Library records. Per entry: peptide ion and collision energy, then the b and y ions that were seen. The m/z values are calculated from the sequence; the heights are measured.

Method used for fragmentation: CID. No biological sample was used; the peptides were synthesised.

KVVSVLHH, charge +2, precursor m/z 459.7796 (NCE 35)
-----
* 156.077 | 430 <y1>
* 228.171 | 120 <b2>
* 253.148 | 30 <y4^2>
* 257.173 | 20 <b5^2>
* 293.136 | 70 <y2>
* 313.715 | 20 <b6^2>
* 327.239 | 150 <b3>
* 346.198 | 80 <y6^2>
* 382.245 | 230 <b7^2>
* 395.732 | 180 <y7^2>
* 406.220 | 300 <y3>
* 414.271 | 630 <b4>
* 505.288 | 50 <y4>
* 513.340 | 80 <b5>
* 592.320 | 400 <y5>
* 626.424 | 130 <b6>
* 691.389 | 1000 <y6>
* 763.482 | 810 <b7>
* 790.457 | 720 <y7>
-----

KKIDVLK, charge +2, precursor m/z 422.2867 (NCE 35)
-----
* 147.113 | 420 <y1>
* 237.650 | 10 <y4^2>
* 243.158 | 40 <b4^2>
* 257.197 | 120 <b2>
* 260.197 | 190 <y2>
* 294.192 | 60 <y5^2>
* 349.234 | 100 <b6^2>
* 358.239 | 130 <y6^2>
* 359.265 | 440 <y3>
* 370.281 | 90 <b3>
* 474.292 | 70 <y4>
* 485.308 | 320 <b4>
* 584.377 | 90 <b5>
* 587.376 | 400 <y5>
* 697.461 | 510 <b6>
* 715.471 | 1000 <y6>
-----

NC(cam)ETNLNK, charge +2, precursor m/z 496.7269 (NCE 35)
-----
* 147.113 | 20 <y1>
* 244.645 | 30 <y4^2>
* 261.156 | 60 <y2>
* 275.081 | 270 <b2>
* 295.169 | 20 <y5^2>
* 374.240 | 60 <y3>
* 404.123 | 90 <b3>
* 439.705 | 180 <y7^2>
* 488.283 | 1000 <y4>
* 505.171 | 40 <b4>
* 589.330 | 220 <y5>
* 619.214 | 40 <b5>
* 718.373 | 610 <y6>
* 732.298 | 80 <b6>
* 846.341 | 60 <b7>
-----

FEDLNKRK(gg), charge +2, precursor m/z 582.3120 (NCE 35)
-----
* 261.156 | 110 <y1>
* 277.118 | 170 <b2>
* 330.201 | 60 <y4^2>
* 374.187 | 30 <b6^2>
* 386.743 | 390 <y5^2>
* 392.145 | 290 <b3>
* 417.257 | 230 <y2>
* 444.257 | 1000 <y6^2>
* 452.238 | 40 <b7^2>
* 505.229 | 50 <b4>
* 508.778 | 290 <y7^2>
* 545.352 | 310 <y3>
* 619.272 | 50 <b5>
* 659.395 | 410 <y4>
* 747.367 | 40 <b6>
* 772.479 | 290 <y5>
* 887.506 | 350 <y6>
* 903.468 | 150 <b7>
* 1016.548 | 60 <y7>
-----

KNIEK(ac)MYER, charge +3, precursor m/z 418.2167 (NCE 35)
-----
* 175.119 | 40 <y1>
* 234.116 | 130 <y3^2>
* 243.145 | 20 <b2>
* 299.636 | 120 <y4^2>
* 304.162 | 260 <y2>
* 328.192 | 670 <b5^2>
* 356.229 | 100 <b3>
* 384.689 | 270 <y5^2>
* 393.713 | 210 <b6^2>
* 449.210 | 80 <y6^2>
* 467.225 | 1000 <y3>
* 475.244 | 130 <b7^2>
* 485.272 | 100 <b4>
* 505.752 | 20 <y7^2>
* 539.766 | 30 <b8^2>
* 562.774 | 30 <y8^2>
* 598.265 | 370 <y4>
* 655.377 | 390 <b5>
* 768.371 | 10 <y5>
* 786.418 | 80 <b6>
-----

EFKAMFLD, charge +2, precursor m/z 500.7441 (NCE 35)
-----
* 247.129 | 741 <y2>
* 277.118 | 37 <b2>
* 394.197 | 1000 <y3>
* 434.225 | 519 <b7^2>
* 436.223 | 111 <y7^2>
* 476.250 | 37 <b4>
* 525.238 | 111 <y4>
* 596.275 | 148 <y5>
* 607.291 | 111 <b5>
* 724.370 | 185 <y6>
* 754.359 | 148 <b6>
* 867.443 | 185 <b7>
-----

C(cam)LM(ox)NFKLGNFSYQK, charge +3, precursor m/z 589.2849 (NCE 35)
-----
* 263.137 | 30 <y4^2>
* 274.122 | 220 <b2>
* 275.171 | 80 <y2>
* 336.671 | 40 <y5^2>
* 393.693 | 40 <y6^2>
* 405.685 | 210 <b6^2>
* 421.157 | 370 <b3>
* 422.203 | 100 <y7^2>
* 438.235 | 190 <y3>
* 462.228 | 330 <b7^2>
* 478.745 | 290 <y8^2>
* 490.738 | 190 <b8^2>
* 525.267 | 790 <y4>
* 535.200 | 50 <b4>
* 542.793 | 90 <y9^2>
* 547.760 | 230 <b9^2>
* 616.327 | 80 <y10^2>
* 621.294 | 170 <b10^2>
* 664.810 | 150 <b11^2>
* 672.335 | 560 <y5>
* 673.349 | 610 <y11^2>
* 682.269 | 60 <b5>
* 746.866 | 750 <y12^2>
* 786.378 | 450 <y6>
* 803.408 | 130 <y13^2>
* 810.364 | 370 <b6>
* 843.400 | 1000 <y7>
* 923.448 | 80 <b7>
* 956.484 | 290 <y8>
* 980.469 | 50 <b8>
-----

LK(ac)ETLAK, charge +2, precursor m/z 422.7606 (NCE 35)
-----
* 147.113 | 110 <y1>
* 218.150 | 60 <y2>
* 284.197 | 340 <b2>
* 331.234 | 30 <y3>
* 366.219 | 100 <y6^2>
* 413.239 | 60 <b3>
* 432.282 | 100 <y4>
* 514.287 | 20 <b4>
* 561.324 | 1000 <y5>
* 627.371 | 30 <b5>
* 698.408 | 70 <b6>
* 731.430 | 240 <y6>
-----

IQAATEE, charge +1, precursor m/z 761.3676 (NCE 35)
-----
* 242.150 | 100 <b2>
* 277.103 | 30 <y2>
* 313.187 | 180 <b3>
* 378.151 | 100 <y3>
* 384.224 | 350 <b4>
* 449.188 | 160 <y4>
* 485.272 | 260 <b5>
* 520.225 | 870 <y5>
* 614.314 | 1000 <b6>
* 648.284 | 40 <y6>
-----

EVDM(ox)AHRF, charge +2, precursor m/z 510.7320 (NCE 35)
-----
* 322.187 | 1000 <y2>
* 339.163 | 500 <y5^2>
* 396.677 | 667 <y6^2>
* 428.193 | 1000 <b7^2>
* 446.211 | 500 <y7^2>
* 459.246 | 667 <y3>
* 530.283 | 333 <y4>
* 677.319 | 167 <y5>
* 699.277 | 333 <b6>
* 792.346 | 333 <y6>
-----